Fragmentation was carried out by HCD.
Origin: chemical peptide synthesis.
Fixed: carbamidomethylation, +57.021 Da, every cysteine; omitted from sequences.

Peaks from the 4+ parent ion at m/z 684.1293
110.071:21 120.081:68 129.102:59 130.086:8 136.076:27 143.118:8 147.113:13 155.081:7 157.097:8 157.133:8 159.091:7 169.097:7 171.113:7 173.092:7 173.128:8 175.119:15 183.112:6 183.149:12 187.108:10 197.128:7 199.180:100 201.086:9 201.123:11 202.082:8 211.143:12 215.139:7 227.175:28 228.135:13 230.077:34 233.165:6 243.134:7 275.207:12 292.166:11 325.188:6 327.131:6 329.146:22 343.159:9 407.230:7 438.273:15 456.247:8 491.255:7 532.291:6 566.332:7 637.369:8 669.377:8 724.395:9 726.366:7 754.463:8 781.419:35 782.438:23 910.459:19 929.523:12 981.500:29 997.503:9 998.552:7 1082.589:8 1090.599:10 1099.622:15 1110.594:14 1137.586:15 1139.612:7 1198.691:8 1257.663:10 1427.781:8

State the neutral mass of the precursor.
The m/z less the proton mass (1.00728), all multiplied by 4, is 2732.488 Da.

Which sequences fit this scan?
- LINDVTSIRPNIFLGVAEGSAQYKK - 99%

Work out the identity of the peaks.
199.180,a2
120.081,Imm-F
129.102,y1-18
781.419,y7
230.077,int. ND
981.500,y9
227.175,b2
136.076,Imm-Y
329.146,int. NDV
910.459,y8
1137.586,y11
438.273,y3
147.113,y1
228.135,int. IN
275.207,y2
292.166,int. YK
201.123,int. VT
724.395,y6
343.159,int. IND
201.086,int. AE
173.128,int. VT-28
202.082,int. ND-28
143.118,int. LG-28
456.247,b4
130.086,y1-17
157.097,int. GV
637.369,y5
173.092,int. AE-28
491.255,y9^2
171.113,int. LG
1139.612,y21^2
566.332,y4
726.366,b7-17
183.112,int. VT-18
325.188,int. PNI

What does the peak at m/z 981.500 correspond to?
At m/z 981.500 the ion is y9, which denotes the last 9 residues (AEGSAQYKK), charge 1+.

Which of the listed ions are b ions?
b2 and b4.

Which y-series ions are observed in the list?
y1, y2, y3, y4, y5, y6, y7, y8, y9, y11 and y21.

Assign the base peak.
At m/z 199.180: a2, corresponding to the first 2 residues (LI), charge 1+, minus CO.